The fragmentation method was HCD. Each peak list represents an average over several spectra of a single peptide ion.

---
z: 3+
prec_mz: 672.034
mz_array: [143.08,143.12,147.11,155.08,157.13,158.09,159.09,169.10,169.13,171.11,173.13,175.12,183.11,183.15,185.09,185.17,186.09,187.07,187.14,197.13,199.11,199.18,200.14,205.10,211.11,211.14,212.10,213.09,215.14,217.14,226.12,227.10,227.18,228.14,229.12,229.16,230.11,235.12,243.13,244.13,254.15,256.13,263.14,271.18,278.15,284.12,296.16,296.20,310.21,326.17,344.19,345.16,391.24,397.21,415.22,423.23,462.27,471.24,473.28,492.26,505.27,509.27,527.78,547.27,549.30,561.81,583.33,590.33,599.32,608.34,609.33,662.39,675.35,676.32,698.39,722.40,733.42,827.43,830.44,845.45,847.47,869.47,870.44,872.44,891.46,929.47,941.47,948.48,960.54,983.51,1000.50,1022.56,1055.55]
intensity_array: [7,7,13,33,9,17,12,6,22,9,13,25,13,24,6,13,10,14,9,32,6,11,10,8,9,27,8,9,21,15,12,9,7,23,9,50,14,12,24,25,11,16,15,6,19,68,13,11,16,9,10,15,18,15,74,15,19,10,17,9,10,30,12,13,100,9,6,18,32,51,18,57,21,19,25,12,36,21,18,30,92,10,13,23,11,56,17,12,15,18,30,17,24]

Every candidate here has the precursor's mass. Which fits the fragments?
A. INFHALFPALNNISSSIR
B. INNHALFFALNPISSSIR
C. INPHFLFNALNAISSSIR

Option: C; peptide: INPHFLFNALNAISSSIR.

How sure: high
Matched peaks:
158.09 y1-17
175.12 y1
200.14 a2
211.11 b2-17
228.14 b2
271.18 y2-17
296.16 b5-18^2+
462.27 y4
492.26 b8^2+
527.78 b9^2+
549.30 y5
609.33 b5
662.39 y6
722.40 b6
733.42 y7
830.44 y8-17
845.45 y15^2+
847.47 y8
869.47 b7
960.54 y9
983.51 b8